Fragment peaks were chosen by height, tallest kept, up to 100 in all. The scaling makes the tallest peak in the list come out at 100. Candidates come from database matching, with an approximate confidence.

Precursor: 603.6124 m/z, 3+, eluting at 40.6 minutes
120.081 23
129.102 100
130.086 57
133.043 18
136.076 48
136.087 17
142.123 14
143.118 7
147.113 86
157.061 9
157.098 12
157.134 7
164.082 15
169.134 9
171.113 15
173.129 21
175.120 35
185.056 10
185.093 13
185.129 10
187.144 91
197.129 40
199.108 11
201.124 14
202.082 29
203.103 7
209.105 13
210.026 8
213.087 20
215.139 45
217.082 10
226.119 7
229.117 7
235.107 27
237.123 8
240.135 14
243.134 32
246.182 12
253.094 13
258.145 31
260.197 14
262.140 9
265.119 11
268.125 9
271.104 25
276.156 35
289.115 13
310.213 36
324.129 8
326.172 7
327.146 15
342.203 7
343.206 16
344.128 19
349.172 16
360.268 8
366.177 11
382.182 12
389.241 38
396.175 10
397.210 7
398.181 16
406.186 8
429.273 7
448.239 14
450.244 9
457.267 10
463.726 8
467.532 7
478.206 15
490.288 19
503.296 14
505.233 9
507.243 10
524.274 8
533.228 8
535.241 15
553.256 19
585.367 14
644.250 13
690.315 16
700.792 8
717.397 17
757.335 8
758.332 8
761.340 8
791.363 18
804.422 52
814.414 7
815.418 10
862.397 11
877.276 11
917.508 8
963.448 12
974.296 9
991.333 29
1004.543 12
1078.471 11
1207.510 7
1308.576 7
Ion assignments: 129.102 (y1-H2O) | 130.086 (y1-NH3) | 133.043 (Imm-C(cam)) | 136.076 (Imm-Y) | 136.087 (a1) | 147.113 (y1) | 164.082 (b1) | 246.182 (y2) | 268.125 (b4 2+) | 327.146 (b2) | 382.182 (b6 2+) | 398.181 (b3) | 507.243 (y4-NH3) | 524.274 (y4) | 535.241 (b4) | 700.792 (b12 2+)
Suggested sequence: (+26)-HYAHIDC(cam)PGHADYVK
Chance of being right: 90%
PTMs: an acetaldehyde adduct on the N-terminus and carbamidomethylation on C7 | Mass error: +2.9 ppm | Bond coverage: 9 of 14 | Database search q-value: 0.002 | From protein: Elongation factor Tu (tuf, Q73PN3) | Species: Treponema denticola | Observed mass: 1807.815 Da | Order not shown by the fragments: I5-D6, C7-A11

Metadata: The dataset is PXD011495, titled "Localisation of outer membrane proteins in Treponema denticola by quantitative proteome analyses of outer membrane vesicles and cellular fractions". The specimen is from Treponema denticola ATCC 35405. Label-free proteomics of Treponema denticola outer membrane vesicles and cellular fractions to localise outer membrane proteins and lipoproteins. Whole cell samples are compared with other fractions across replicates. Experimental condition: strain: ATCC 35405. enzyme=trypsin. The peptide ions were fragmented by HCD; the mass spectrometer was Q Exactive.